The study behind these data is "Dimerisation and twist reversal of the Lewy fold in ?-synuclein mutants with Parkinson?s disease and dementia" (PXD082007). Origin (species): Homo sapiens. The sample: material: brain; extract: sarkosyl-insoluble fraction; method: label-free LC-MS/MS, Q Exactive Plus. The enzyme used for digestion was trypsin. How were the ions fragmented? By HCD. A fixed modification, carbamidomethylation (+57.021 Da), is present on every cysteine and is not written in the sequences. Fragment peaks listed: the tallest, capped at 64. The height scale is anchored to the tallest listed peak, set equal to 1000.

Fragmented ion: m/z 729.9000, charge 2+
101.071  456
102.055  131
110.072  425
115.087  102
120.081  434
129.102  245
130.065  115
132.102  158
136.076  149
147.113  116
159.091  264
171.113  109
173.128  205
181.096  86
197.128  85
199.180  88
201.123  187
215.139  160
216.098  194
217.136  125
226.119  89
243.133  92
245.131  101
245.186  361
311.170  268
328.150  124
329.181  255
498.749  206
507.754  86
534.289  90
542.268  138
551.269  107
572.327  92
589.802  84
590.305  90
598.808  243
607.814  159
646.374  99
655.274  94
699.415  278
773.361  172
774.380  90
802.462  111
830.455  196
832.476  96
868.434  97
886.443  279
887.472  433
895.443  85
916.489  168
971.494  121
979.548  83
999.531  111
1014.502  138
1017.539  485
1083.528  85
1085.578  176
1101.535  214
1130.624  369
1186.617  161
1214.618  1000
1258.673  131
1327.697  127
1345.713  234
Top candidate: ISQLTRMGPTELL [0.99]
Modified residues: none; Elemental formula: C63H111N17O20S; Monoisotopic mass: 1457.7912 Da; Precursor error: -3.9 ppm; Bond coverage: 11 of 12; Protein: Fibrinogen beta chain (FGB, P02675); Residues: 329-341; Species: Homo sapiens; Precursor neutral mass: 1457.785 Da; Specificity: one end was not made by the enzyme
Assignments: y1 at 132.102, y2 at 245.186, y5 at 572.327, y8 at 916.489, y9 at 1017.539, y10 at 1130.624, y11 at 1258.673, y12 at 1345.713, b2 at 201.123, b3 at 329.181, b6 at 699.415, b7 at 830.455, b8 at 887.472, b10 at 1085.578, b11 at 1214.618, b11^2 at 607.814, b12 at 1327.697, y9-H2O at 999.531, b3-H2O at 311.170, b10-H2O^2 at 534.289, b11-H2O^2 at 598.808, a2 at 173.128, a7 at 802.462, a11 at 1186.617, internal LT-H2O at 197.128, internal LT at 215.139, internal SQ at 216.098, internal EL at 243.133, internal PTE at 328.150, Imm-Q at 101.071, Imm-E at 102.055